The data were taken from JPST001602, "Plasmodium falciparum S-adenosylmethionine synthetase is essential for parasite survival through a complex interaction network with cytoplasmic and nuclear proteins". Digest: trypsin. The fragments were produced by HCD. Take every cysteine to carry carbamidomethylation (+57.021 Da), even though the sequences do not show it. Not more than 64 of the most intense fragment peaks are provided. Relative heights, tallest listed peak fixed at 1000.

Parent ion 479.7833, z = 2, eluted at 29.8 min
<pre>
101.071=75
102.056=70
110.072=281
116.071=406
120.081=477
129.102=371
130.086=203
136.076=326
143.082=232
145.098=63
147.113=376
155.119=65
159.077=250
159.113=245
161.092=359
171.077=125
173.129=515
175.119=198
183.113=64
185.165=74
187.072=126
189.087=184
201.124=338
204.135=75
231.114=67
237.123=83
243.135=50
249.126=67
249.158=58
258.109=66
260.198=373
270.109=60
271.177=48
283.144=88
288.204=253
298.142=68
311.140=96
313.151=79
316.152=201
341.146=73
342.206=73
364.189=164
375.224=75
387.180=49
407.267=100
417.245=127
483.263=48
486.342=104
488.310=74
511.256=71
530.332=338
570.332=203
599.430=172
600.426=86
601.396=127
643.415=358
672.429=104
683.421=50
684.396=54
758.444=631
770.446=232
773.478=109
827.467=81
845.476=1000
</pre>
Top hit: ISDIIELR
Probability: 0.99
Calculated monoisotopic mass: 957.5495 Da
Intensity explained: 37%
Bonds covered: 7 of 7
Measured neutral mass: 957.552 Da
Order not fixed by the main ion series: none
Interpreted peaks: 102.056 [E immonium], 173.129 [a2], 175.119 [y1], 183.113 [b2-18], 201.124 [b2], 271.177 [y2-17], 288.204 [y2], 298.142 [b3-18], 316.152 [b3], 342.206 [int. DII], 417.245 [y3], 530.332 [y4], 643.415 [y5], 758.444 [y6], 827.467 [y7-18], 845.476 [y7]